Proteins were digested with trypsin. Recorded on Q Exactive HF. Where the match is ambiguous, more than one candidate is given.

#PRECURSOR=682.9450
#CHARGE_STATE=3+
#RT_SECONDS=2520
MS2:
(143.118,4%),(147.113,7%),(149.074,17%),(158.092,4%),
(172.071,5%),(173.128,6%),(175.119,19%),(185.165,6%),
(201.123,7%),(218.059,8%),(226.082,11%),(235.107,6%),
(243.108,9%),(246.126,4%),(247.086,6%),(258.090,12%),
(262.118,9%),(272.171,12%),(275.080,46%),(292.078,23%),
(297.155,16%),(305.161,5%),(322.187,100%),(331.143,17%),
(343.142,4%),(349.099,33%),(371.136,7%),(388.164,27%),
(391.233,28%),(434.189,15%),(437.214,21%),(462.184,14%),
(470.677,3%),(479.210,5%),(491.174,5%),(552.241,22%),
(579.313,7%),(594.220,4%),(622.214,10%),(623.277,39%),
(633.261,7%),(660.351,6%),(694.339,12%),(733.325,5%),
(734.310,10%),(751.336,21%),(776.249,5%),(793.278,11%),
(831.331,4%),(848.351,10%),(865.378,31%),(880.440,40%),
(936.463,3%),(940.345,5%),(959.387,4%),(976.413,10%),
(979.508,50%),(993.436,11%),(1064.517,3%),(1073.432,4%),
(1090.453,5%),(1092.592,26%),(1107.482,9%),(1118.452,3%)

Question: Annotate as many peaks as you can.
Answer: 158.092 y1-NH3; 172.071 internal GN; 175.119 y1; 218.059 internal C[Carbamidomethyl]G; 243.108 internal NQ; 262.118 internal NF; 292.078 b2; 305.161 y2-NH3; 322.187 y2; 331.143 internal C[Carbamidomethyl]GL; 349.099 b3; 388.164 internal GLC[Carbamidomethyl]G; 434.189 a4; 437.214 y3; 462.184 b4; 491.174 internal C[Carbamidomethyl]GLC[Carbamidomethyl]; 552.241 y4; 594.220 a5; 622.214 b5; 623.277 y5; 733.325 y6-H2O; 734.310 y6-NH3; 751.336 y6; 776.249 b7-NH3; 793.278 b7; 848.351 y7-NH3; 865.378 y7; 940.345 b8; 976.413 y8-NH3; 993.436 y8; 1090.453 y9-NH3; 1107.482 y9

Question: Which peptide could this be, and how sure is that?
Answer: MC[Carbamidomethyl]GLC[Carbamidomethyl]GNFNQNQADDFR, probability 99%

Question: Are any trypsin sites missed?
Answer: Zero missed sites.